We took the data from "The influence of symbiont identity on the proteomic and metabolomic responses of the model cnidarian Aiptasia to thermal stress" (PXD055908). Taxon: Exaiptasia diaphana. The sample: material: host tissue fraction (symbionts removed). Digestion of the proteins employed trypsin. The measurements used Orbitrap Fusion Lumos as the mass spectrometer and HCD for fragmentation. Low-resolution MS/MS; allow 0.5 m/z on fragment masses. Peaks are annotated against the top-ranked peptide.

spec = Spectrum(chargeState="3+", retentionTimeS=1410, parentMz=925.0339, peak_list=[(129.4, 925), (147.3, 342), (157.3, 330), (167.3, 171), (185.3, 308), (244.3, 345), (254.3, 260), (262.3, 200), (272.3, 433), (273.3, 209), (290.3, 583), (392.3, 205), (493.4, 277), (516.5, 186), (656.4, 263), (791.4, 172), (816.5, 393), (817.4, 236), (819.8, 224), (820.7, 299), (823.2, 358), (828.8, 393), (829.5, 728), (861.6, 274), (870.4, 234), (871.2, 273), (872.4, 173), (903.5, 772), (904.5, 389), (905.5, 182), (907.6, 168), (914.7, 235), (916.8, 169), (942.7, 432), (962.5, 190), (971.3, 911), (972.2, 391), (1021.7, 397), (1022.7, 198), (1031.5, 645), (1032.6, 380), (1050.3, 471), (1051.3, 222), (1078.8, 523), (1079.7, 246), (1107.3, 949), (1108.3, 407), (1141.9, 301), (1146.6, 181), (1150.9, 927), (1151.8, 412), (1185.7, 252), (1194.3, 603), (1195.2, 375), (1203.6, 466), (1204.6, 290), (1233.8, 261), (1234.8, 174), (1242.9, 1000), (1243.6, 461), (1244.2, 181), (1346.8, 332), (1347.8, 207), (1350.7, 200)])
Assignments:
y(3)+ +C(cam)GR: 392.3
y(4)+ +T: 493.4
y(5)+ +Y: 656.4
y(6)+ +C(cam): 816.5
y(7)+ +S: 903.5
y(8)+ +K: 1031.5
y(8)++: 516.5
y(9)+ +D: 1146.6
y(10)+ +G: 1203.6
y(11)+ +F: 1350.7
y(14)++ +SGS: 791.4
y(15)++ +G: 819.8
y(16)++ +T: 870.4
y(18)++ +GS: 942.7
y(19)++ +G: 971.3
y(20)++ +T: 1021.7
y(21)++ +G: 1050.3
y(22)++ +G: 1078.8
y(23)++ +G: 1107.3
y(24)++ +S: 1150.9
y(25)++ +S: 1194.3
y(26)++ +P: 1242.9
y(26)+++: 828.8
b(2)+ +EC(cam): 290.3
y(16)-H2O++: 861.6
y(26)-H2O++: 1233.8
y(6)+ isotope: 817.4
y(7)+ isotope: 904.5
y(8)+ isotope: 1032.6
y(10)+ isotope: 1204.6
What it could be:
1. EC(cam)PSSGGGTGGSTGSGSFGDKSC(cam)YTC(cam)GR	0.99
Modifications: carbamidomethylation on C2, carbamidomethylation on C23 and carbamidomethylation on C26 | Chemical formula: C107H165N35O46S3 | Monoisotopic mass: 2772.0810 Da | Precursor error: -0.4 ppm | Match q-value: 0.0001 | From protein: CCHC-type domain-containing protein (A0A913WSU7) | Location: 18-45 | Precursor neutral mass: 2772.080 Da